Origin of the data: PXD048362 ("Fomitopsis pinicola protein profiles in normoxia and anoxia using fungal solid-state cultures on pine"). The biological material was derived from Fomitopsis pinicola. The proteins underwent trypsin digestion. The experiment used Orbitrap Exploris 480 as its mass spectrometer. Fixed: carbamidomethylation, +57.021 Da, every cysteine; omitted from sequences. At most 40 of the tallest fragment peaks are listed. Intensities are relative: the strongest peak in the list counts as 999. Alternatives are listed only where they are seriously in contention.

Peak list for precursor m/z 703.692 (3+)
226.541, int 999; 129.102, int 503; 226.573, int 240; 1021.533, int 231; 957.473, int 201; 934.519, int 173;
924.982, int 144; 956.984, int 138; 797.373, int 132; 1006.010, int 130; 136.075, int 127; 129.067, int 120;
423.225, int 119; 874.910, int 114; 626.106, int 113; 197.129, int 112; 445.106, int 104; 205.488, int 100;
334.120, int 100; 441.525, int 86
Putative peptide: VPSTEM[Oxidation]EAVKSPLMGLFEK (confidence 60%); else other (confidence 40%)
Precursor neutral mass: 2108.054 Da
Ions assigned: 423.225 [y3]; 934.519 [y8]; 1021.533 [y9]; 956.984 [y17++]; 197.129 [b2]; 129.102 [y1-H2O]; 924.982 [y17-CH4SO++]; 797.373 [b8-CH4SO]